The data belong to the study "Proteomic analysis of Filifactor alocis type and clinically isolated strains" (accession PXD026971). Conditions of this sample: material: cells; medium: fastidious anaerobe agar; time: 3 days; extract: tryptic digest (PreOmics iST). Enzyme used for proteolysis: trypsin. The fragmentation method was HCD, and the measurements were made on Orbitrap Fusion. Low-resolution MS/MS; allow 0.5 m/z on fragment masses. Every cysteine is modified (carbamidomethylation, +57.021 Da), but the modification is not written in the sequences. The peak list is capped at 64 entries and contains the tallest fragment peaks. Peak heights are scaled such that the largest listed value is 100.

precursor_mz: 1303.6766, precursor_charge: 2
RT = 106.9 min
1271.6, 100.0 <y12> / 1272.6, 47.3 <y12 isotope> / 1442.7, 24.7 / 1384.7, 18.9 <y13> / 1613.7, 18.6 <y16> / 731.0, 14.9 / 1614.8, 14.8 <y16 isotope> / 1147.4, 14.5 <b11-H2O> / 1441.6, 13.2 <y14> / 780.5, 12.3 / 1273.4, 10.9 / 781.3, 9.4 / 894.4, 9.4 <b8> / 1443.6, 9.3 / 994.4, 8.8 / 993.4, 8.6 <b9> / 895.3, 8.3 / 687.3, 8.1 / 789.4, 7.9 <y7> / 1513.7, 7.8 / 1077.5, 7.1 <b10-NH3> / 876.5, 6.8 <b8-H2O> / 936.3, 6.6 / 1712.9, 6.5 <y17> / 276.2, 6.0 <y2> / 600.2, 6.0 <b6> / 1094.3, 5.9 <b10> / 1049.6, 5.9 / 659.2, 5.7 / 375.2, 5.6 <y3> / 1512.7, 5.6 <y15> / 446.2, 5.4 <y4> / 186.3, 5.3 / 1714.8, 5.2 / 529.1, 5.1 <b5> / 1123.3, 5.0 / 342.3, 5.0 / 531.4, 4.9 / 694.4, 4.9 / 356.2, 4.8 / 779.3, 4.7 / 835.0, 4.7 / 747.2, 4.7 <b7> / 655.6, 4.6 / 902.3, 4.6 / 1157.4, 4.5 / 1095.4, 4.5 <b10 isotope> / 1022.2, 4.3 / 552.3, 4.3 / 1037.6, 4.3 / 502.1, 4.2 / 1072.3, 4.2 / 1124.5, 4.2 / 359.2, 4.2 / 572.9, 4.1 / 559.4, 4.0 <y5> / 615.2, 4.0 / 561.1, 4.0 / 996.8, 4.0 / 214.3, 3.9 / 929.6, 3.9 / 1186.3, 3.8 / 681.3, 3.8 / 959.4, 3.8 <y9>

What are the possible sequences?
DGQIDAFFVTAGIPNTAVTELAVTR
Posterior probability: 0.99

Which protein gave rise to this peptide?
TRAP transporter solute receptor, TAXI family (HMPREF0389_00704, D6GPT1), residues 204 to 228.

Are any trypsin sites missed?
Missed sites: 0.